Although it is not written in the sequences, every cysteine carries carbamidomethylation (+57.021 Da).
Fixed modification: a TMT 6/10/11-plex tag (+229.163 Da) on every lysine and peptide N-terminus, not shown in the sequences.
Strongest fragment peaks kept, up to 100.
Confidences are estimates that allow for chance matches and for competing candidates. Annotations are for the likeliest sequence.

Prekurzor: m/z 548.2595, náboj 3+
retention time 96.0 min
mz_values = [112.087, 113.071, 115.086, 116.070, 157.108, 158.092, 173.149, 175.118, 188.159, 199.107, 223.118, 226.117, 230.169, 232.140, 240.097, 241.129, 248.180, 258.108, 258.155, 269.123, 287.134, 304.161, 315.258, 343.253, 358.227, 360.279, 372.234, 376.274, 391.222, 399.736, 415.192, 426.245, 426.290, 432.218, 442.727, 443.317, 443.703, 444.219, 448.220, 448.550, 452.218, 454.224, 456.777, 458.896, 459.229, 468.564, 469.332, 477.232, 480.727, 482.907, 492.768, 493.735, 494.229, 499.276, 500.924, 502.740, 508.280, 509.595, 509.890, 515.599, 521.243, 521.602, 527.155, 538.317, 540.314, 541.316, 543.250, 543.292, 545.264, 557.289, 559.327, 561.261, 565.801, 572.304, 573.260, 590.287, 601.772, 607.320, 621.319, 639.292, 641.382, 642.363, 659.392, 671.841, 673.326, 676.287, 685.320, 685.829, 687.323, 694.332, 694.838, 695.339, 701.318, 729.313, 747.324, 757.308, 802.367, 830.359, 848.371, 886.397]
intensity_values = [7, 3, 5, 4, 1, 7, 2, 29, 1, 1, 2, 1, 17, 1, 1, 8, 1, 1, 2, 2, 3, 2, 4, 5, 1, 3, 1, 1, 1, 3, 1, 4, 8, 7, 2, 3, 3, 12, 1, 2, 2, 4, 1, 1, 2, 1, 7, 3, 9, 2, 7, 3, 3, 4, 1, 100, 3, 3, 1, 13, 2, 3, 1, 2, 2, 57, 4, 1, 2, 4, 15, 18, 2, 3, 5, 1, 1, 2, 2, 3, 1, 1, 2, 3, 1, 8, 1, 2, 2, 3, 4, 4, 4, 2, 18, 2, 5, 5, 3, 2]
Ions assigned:
immonium R-NH3 112.087
y1-H2O 157.108
y1-NH3 158.092
y1 175.118
whole tag 230.169
int(EQ-H2O) 240.097
int(EQ) 258.108
int(TR) 258.155
y2-NH3 287.134
y2 304.161
a1 315.258
b1 343.253
b5-H3PO4^2 399.736
y3-NH3 415.192
b2-H3PO4 426.290
y3 432.218
y7-NH3^2 443.703
int(DTRA) 444.219
y7^2 452.218
b7-H3PO4^2 492.768
y8-H2O^2 493.735
y8-NH3^2 494.229
y8^2 502.740
parent-H3PO4^3 515.599
b3-H3PO4 541.316
y4-H2O 543.250
b8-H3PO4^2 557.289
y4 561.261
y10-H3PO4^2 601.772
b9-H3PO4^2 621.319
b3 639.292
b4-H3PO4 642.363
y5 676.287
y6-H2O 729.313
y6 747.324
y7-NH3 886.397
Interpretation: LT[Phospho]DTRADEQER (firm)
Monoisotopic mass: 1641.7562 Da; Matched intensity: 67%; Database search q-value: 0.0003; Protein's organism: Chlamydomonas reinhardtii; Precursor neutral mass: 1641.757 Da

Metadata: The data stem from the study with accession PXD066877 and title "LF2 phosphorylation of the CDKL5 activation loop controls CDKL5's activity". The sample material stems from Chlamydomonas reinhardtii. Sample details: method: TMT 6-plex, Q Exactive Plus. Proteolytic enzyme: trypsin. Fragmentation by HCD.